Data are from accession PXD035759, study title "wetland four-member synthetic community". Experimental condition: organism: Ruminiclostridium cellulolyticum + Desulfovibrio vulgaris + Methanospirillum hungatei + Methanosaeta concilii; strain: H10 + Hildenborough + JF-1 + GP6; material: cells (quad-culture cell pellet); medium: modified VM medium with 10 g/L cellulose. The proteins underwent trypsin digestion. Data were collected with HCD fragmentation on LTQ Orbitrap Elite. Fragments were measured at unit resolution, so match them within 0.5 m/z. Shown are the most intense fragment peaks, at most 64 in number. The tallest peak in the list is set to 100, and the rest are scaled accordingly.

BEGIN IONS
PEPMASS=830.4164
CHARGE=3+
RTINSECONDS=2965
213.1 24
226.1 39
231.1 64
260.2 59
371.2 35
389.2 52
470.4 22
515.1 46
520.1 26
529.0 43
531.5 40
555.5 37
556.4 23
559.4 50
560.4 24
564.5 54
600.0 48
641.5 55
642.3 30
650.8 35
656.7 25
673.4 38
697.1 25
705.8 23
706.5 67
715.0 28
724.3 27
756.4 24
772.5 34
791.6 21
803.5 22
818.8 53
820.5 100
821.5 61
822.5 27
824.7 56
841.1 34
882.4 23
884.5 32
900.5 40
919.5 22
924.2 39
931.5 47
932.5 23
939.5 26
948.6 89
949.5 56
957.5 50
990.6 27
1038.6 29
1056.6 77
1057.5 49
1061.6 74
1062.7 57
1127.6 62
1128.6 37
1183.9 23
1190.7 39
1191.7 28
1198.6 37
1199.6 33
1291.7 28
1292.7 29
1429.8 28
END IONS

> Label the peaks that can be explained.
y2 (260.2), y3 (389.2), y5 (559.4), y6 (706.5), y7 (820.5), y8 (948.6), y9 (1061.6), y9++ (531.5), y10 (1190.7), y11 (1291.7), b2 (231.1), b6 (673.4), b7 (772.5), b8 (900.5), b9 (957.5), b10++ (529.0), b11 (1127.6), b11++ (564.5), b12 (1198.6), b12++ (600.0), b13++ (650.8), b14++ (715.0), y7-NH3 (803.5), b2-H2O (213.1), b8-H2O (882.4), b9-H2O (939.5), b10-H2O (1038.6), b14-H2O++ (705.8), b10 or y20++ (1056.6), parent-H2O+++ (824.7), y5 iso1 (560.4), y7 iso1 (821.5), y8 iso1 (949.5), y9 iso1 (1062.7), b11 iso1 (1128.6), y10 iso1 (1191.7), b12 iso1 (1199.6)

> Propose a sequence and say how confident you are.
ETFASHVQGVAATELQNM(+15.99)GLELK
P(correct): 99%

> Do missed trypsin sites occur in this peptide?
It has none.

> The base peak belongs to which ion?
The peak at m/z 820.5 is assigned to y7, which represents the last 7 residues (NMGLELK), charge 1+.

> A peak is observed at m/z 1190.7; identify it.
The peak at m/z 1190.7 is y10: the last 10 residues (ELQNMGLELK), charge 1+.

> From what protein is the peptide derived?
Band 7 protein (Ccel_1382, B8I1D8, Ruminiclostridium cellulolyticum), residues 152 to 174.